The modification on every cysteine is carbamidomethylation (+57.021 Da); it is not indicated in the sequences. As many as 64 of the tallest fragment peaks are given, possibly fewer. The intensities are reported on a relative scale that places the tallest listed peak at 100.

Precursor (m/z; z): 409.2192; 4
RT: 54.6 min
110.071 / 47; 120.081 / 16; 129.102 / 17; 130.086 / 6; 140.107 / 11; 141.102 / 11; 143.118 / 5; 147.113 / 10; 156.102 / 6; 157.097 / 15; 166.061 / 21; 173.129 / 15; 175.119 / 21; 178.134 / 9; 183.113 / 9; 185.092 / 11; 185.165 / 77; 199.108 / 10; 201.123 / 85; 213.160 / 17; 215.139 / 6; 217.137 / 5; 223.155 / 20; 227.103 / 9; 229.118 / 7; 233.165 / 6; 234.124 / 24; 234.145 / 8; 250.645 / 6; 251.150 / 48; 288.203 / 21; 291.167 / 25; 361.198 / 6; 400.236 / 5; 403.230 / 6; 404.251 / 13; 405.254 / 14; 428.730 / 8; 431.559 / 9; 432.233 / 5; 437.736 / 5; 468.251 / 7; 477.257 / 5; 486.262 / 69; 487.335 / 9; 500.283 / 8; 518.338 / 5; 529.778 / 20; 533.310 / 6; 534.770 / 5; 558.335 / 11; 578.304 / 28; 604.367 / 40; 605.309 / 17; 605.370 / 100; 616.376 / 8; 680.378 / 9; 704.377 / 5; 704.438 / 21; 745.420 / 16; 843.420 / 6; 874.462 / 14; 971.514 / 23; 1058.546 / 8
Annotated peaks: 147.11 is y(1) +K, 487.34 is y(3) +K(prop)R, 616.38 is y(4) +E, 745.42 is y(5) +E, 874.46 is y(6) +E, 437.74 is y(6)^2, 971.51 is y(7) +P, 486.26 is y(7)^2, 1058.55 is y(8) +S, 529.78 is y(8)^2, 578.30 is y(9)^2 +P, 431.56 is y(10)^3 +H, 229.12 is b(2) +DL, 129.10 is y(1)-H2O, 130.09 is y(1)-NH3, 428.73 is y(6)-H2O^2, 477.26 is y(7)-H2O^2, 201.12 is a(2), 110.07 is imm. H
Best hit: DLLHPSPEEEK(prop)RK, very likely
Modified residues: propionylation on K11; Molecular formula: C71H116N20O24; Calculated mass: 1632.8471 Da; Explained intensity: 35%; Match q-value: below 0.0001; From protein: Small ribosomal subunit protein eS27 (RPS27, P42677); Order not shown by the fragments: D1-L2, K11-R12

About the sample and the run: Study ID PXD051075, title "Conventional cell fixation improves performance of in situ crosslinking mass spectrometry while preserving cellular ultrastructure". Species in the dataset: Escherichia coli and Homo sapiens. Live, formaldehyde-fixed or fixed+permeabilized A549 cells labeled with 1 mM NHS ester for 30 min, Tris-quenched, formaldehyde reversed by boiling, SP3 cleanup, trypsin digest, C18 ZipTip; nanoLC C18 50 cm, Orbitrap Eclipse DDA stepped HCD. Recorded for this sample: strain: A549; material: cells; treatment: 4% formaldehyde fixation; dose: 1 mM labeling reagent; time: 30 min labeling; medium: Ham's F-12K with 10% FBS. The enzyme used for digestion was trypsin. Fragmentation was carried out by HCD, with Orbitrap Eclipse as the instrument.